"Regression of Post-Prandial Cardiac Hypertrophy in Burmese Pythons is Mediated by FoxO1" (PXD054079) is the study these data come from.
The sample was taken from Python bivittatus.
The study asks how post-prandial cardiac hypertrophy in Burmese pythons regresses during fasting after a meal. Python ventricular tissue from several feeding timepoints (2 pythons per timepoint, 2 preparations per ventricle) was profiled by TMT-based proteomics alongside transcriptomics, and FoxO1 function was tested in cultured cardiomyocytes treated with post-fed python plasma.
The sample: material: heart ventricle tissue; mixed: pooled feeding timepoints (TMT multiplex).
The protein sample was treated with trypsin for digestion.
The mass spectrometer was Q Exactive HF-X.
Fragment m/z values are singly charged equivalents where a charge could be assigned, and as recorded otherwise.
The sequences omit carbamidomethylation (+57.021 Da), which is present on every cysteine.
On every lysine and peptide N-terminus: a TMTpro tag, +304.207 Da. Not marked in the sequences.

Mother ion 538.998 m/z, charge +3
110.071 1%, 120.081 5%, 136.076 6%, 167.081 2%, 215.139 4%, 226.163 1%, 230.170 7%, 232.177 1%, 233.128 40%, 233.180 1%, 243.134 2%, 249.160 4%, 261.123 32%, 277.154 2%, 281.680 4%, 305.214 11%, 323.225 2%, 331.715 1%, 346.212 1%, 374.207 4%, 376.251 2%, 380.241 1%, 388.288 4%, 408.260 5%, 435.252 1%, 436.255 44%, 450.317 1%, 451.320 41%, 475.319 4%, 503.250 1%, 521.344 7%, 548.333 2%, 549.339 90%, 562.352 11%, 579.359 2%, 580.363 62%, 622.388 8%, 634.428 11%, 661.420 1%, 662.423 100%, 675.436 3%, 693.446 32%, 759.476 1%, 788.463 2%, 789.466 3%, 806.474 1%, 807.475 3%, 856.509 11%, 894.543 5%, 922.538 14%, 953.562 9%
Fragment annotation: 451.320 y1 +K | 226.163 y1 2+ | 580.363 y2 +E | 693.446 y3 +I | 856.509 y4 +Y | 953.562 y5 +P | 436.255 b1 +M | 549.339 b2 +L | 662.423 b3 +I | 759.476 b4 +P | 922.538 b5 +Y | 562.352 y2-H2O | 281.680 y2-H2O 2+ | 675.436 y3-H2O | 408.260 a1 | 521.344 a2 | 634.428 a3 | 894.543 a5 | 215.139 int. IE-CO | 233.128 int. PY-CO | 243.134 int. IE | 249.160 int. YI-CO | 261.123 int. PY | 277.154 int. YI | 374.207 int. IPY | 503.250 int. PYIE | 136.076 imm. Y | 305.214 cleaved tag
Suggested sequence: MLIPYIEK
ID confidence: 0.99
Modified residues: only the fixed ones | Calculated monoisotopic mass: 1613.9712 Da | Matched intensity: 91% | Backbone bonds with an ion: 7 of 7 | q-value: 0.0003 | From protein: Ubiquinone biosynthesis protein (COQ9, A0A9F5MX43) | Species: Python bivittatus | Order not fixed by the main ion series: none